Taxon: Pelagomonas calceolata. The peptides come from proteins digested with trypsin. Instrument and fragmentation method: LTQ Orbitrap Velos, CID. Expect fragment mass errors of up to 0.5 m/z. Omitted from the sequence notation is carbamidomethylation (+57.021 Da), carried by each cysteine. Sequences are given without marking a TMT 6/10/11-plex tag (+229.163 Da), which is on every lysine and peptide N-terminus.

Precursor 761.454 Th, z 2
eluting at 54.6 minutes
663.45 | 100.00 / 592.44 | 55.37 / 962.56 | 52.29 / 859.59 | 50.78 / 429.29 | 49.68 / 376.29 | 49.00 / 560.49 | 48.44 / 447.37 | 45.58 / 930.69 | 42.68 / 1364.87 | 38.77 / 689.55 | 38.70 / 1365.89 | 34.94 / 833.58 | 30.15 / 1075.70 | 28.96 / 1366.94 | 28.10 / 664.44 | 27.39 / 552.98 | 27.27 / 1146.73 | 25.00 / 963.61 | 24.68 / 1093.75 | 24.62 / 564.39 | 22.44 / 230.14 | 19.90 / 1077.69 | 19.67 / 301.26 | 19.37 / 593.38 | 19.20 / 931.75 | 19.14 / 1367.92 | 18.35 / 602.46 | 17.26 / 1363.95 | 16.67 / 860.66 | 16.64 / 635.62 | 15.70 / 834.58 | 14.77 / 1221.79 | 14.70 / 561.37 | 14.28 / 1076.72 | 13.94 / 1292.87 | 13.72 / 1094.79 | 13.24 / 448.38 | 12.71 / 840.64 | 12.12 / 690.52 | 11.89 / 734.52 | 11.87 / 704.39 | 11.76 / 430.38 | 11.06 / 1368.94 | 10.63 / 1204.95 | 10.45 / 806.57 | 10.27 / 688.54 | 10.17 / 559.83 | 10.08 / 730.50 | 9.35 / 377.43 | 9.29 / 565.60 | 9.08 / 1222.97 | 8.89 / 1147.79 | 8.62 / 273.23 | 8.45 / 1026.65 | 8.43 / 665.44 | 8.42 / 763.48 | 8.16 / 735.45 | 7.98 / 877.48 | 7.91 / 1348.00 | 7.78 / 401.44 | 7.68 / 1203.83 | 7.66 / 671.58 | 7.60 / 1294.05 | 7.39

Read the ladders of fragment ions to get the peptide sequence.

Precursor neutral mass is 1520.893 Da (m/z 761.454, charge state 2+).

For the y series, read from the C-terminus and start from water plus a proton (19.018):
y1 376.29: +357.27 = K(+229.16)
y2 447.37: +71.08 = A
y3 560.49: +113.12 = L/I
y4 689.55: +129.06 = E
y6 859.59: +170.04 = tentatively A + V, or G + L/I, order unknown
y7 930.69: +71.10 = A
y8 1093.75: +163.06 = Y
y9 1221.79: +128.04 = Q
MH+ - last y ion: 300.11 = A with the terminal +229.16

Stepping through the b ions from the N-terminus, beginning from a proton (1.007):
b1 301.26: +300.25 = A with the terminal +229.16
b2 429.29: +128.03 = Q
b3 592.44: +163.15 = Y
b4 663.45: +71.01 = A
b6 833.58: +170.13 = tentatively A + V, or G + L/I, order unknown
b7 962.56: +128.98 = E
b8 1075.70: +113.14 = L/I
b9 1146.73: +71.03 = A
From: last b ion; to: whole peptide (MH+ - H2O); difference: 357.16 = K(+229.16)

These steps get as far as AQYA[170.13]ELAK, leaving the gaps open. I and L are not distinguished.

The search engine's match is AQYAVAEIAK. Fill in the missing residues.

VA accounts for the 170.13 gap (calc. 170.106).
The whole peptide comes to 1520.897 Da, against 1520.893 measured.

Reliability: 0.99
Matched peaks:
* 663.45 = b(4)
* 592.44 = b(3)
* 962.56 = b(7)
* 859.59 = y(6)
* 429.29 = b(2)
* 376.29 = y(1)
* 560.49 = y(3)
* 447.37 = y(2)
* 930.69 = y(7)
* 689.55 = y(4)
* 833.58 = b(6)
* 1075.70 = b(8)
* 664.44 = b(4) M+1
* 1146.73 = b(9)
* 963.61 = b(7) M+1
* 1093.75 = y(8)
* 564.39 = a(3)
* 301.26 = b(1)
* 593.38 = b(3) M+1
* 931.75 = y(7) M+1
* 860.66 = y(6) M+1
* 834.58 = b(6) M+1
* 1221.79 = y(9)
* 561.37 = y(3) M+1
* 1094.79 = y(8) M+1
* 448.38 = y(2) M+1
* 690.52 = y(4) M+1
* 734.52 = a(5)
* 377.43 = y(1) M+1
* 1222.97 = y(9) M+1
* 1147.79 = b(9) M+1
* 273.23 = a(1)
* 401.44 = a(2)
* 1203.83 = y(9)-H2O
* 671.58 = y(4)-H2O